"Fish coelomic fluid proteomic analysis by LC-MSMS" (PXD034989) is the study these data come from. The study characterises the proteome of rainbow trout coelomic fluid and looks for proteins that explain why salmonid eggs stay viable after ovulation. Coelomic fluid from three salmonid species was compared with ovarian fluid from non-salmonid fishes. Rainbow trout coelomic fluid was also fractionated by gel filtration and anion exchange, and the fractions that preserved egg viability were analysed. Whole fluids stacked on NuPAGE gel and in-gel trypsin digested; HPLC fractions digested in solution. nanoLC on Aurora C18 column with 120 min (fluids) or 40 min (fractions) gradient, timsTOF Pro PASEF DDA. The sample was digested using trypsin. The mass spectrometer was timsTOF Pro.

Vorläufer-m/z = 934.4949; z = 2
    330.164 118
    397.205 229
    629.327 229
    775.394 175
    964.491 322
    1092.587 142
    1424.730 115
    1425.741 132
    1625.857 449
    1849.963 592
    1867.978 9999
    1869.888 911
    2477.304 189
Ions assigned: 397.205 [y3] | 964.491 [y8] | 1092.587 [y9] | 1425.741 [y11] | 1625.857 [y13] | 330.164 [b3] | 629.327 [b5] | 1867.978 [parent]
Possible identities:
1) EISLWFKPEELVSYK 0.90
PTMs: none | Elemental formula: C90H134N18O25 | Precursor error: -0.8 ppm | Matched intensity: 85% | Bonds covered: 7 of 14 | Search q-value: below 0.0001 | Neutral mass: 1866.975 Da | Residues the ladder does not order: E1-I2, P8-V12, S13-K15